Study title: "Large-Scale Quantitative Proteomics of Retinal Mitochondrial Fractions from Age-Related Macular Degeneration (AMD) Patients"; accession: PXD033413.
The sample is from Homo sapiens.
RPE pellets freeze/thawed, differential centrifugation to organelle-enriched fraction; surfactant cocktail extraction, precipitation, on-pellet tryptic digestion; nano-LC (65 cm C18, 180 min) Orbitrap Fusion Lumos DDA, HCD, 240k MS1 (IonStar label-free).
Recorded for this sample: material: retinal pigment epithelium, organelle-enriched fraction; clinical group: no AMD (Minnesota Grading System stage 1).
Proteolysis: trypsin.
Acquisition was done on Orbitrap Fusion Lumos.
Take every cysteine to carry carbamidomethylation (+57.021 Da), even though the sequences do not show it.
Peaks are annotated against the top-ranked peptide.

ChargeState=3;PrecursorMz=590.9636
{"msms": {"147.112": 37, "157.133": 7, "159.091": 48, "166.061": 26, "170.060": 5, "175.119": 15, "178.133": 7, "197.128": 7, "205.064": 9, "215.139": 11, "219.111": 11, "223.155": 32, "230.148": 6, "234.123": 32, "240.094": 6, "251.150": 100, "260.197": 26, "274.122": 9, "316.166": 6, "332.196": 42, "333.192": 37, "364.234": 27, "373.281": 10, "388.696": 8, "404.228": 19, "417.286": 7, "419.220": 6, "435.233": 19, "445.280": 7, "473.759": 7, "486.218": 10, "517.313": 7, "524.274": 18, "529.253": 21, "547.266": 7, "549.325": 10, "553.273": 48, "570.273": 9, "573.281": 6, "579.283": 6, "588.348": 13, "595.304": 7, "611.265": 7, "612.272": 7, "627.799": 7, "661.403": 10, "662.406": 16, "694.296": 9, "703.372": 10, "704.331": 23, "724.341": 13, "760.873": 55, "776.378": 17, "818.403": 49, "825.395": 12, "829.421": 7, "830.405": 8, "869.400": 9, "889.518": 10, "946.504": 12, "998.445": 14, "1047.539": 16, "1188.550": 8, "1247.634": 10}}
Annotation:
ion	m/z
y1	147.11
Imm-W	159.09
a2	223.16
int TK	230.15
b2	251.15
int LC	274.12
y2-NH3	316.17
y2	333.19
b3	364.23
y3	404.23
y8++	473.76
y4	517.31
b4	524.27
y14+++	553.27
y5	588.35
b5	595.30
b11++	627.80
y6	703.37
y12++	704.33
b6	724.34
y13++	760.87
y7	818.40
b7	825.40
y8	946.50
y9	1047.54
y11	1247.63
Best candidate: LHLCAETKDDALAWK (99%)
Mods: only the fixed ones
Calculated monoisotopic mass: 1769.8771 Da
Precursor mass error: -4.6 ppm
Protein: Pleckstrin homology domain-containing family B member 1 (PLEKHB1, Q9UF11)
Protein positions: 106-120
Organism: Homo sapiens